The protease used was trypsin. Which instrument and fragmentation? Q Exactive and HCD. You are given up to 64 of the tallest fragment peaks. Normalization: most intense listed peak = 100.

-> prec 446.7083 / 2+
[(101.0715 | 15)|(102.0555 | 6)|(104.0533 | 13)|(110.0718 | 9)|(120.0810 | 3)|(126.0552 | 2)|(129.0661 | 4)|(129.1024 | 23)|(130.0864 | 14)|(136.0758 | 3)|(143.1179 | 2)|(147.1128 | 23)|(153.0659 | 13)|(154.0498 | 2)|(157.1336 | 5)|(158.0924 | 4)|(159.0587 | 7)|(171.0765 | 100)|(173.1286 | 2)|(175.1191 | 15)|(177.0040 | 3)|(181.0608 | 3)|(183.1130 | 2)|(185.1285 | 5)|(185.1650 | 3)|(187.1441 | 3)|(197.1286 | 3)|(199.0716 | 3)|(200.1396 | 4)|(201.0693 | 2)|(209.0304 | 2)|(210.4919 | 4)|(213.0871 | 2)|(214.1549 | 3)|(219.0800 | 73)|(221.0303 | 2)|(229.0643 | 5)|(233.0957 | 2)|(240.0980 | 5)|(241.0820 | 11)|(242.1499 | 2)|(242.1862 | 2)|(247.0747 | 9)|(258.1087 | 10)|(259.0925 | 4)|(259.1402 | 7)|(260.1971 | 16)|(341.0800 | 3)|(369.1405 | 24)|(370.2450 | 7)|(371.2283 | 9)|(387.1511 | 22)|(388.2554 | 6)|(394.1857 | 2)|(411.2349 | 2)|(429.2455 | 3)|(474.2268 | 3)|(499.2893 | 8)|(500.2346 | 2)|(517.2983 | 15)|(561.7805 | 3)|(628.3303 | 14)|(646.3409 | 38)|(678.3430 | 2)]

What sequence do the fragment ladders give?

For the precursor at m/z 446.7083 in charge state 2+, the neutral mass is 891.402 Da.

With water plus a proton (19.018) as the starting point, the y ladder from the C-terminus reads:
y1 147.1128: +128.0950 = K
y2 260.1971: +113.0843 = L/I
y3 388.2554: +128.0583 = Q
y4 517.2983: +129.0429 = E
y5 646.3409: +129.0426 = E
What remains between the final y ion and the whole peptide (MH+)? 246.07 = maybe D + M; order not shown

So far the sequence reads [246.07 Da]EEQLK, with masses in place of the unread parts. Read L as L or I.

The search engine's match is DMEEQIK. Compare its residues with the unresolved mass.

The gap of 246.07 is DM, calculated 246.067.
The peptide's calculated mass is 891.401 Da.

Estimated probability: 99%
Fragment assignments: 147.1128 y1 +K | 260.1971 y2 +I | 388.2554 y3 +Q | 517.2983 y4 +E | 646.3409 y5 +E | 247.0747 b2 +DM | 129.1024 y1-18 | 130.0864 y1-17 | 242.1862 y2-18 | 370.2450 y3-18 | 371.2283 y3-17 | 499.2893 y4-18 | 628.3303 y5-18 | 229.0643 b2-18 | 219.0800 a2 | 369.1405 internal EEQ-18 | 387.1511 internal EEQ | 500.2346 internal EEQI | 101.0715 immonium Q | 102.0555 immonium E | 104.0533 immonium M